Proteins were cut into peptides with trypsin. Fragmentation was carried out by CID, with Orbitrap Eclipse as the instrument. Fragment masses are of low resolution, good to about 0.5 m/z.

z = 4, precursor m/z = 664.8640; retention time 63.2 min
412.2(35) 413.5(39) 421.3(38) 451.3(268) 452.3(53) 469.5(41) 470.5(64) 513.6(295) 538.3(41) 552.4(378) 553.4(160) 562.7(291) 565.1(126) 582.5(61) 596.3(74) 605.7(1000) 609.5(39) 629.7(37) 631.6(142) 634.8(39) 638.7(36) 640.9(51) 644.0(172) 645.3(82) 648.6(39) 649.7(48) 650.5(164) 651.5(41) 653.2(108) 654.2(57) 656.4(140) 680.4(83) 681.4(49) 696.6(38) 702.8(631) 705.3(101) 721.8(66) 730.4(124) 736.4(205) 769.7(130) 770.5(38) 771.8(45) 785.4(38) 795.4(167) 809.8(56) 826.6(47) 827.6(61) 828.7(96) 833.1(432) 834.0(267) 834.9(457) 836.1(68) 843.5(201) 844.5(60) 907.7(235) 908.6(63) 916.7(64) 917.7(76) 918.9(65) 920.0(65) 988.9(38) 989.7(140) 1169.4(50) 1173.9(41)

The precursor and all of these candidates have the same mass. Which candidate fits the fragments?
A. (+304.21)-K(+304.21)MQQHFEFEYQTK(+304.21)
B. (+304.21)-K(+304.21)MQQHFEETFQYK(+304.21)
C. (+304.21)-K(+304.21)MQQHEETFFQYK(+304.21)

Answer: A
Matched b and y ions stand at 17 for A, 13 for B and 8 for C.

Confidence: 99%
Peak identities: 605.7 is b9^3, 702.8 is b11^3, 552.4 is y2, 513.6 is b7^3, 562.7 is b8^3 or b4^2, 451.3 is y1, 907.7 is b9^2, 736.4 is b12^3, 843.5 is y4, 553.4 is y2 13C, 631.6 is b5^2, 769.7 is b7^2, 705.3 is b6^2, 680.4 is y3, 844.5 is y4 13C, 452.3 is y1 13C